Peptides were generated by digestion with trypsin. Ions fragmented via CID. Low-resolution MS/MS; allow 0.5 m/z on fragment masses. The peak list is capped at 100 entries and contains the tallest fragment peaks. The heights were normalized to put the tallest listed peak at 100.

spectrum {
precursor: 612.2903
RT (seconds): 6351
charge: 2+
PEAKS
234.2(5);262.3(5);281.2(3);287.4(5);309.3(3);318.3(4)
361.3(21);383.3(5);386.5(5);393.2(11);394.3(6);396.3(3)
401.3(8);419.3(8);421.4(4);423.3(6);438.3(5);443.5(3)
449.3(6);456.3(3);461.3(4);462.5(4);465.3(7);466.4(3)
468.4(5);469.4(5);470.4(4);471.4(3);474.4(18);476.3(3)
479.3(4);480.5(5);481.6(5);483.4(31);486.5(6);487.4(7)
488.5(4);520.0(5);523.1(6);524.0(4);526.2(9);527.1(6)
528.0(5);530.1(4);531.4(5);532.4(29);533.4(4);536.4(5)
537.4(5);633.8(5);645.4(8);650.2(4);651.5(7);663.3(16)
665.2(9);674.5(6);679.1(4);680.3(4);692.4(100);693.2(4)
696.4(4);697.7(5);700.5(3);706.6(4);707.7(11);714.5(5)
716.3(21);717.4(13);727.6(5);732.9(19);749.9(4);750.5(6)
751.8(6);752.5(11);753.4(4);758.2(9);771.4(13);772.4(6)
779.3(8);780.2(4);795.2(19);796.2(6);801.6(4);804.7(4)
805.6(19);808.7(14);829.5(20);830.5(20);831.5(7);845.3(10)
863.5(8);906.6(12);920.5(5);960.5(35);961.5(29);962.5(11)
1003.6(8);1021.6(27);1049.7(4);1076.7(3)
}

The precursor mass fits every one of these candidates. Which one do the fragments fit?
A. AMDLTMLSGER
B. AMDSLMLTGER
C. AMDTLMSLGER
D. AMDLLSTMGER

It's C: AMDTLMSLGER. Tally of matched b and y ions: 11 for A, 9 for B, 15 for C and 8 for D.

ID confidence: 99%
Assignments: y6 (692.4), b5 (532.4), y9 (1021.6), y3 (361.3), y7 (805.6), y4 (474.4), b6 (663.3), y8 (906.6), b6-H2O (645.4), b4 (419.3), y9-H2O (1003.6), b4-H2O (401.3), b8 (863.5), y6-H2O (674.5), b9 (920.5), b3 (318.3), b5 13C (533.4), b10 (1049.7), y4-H2O (456.3)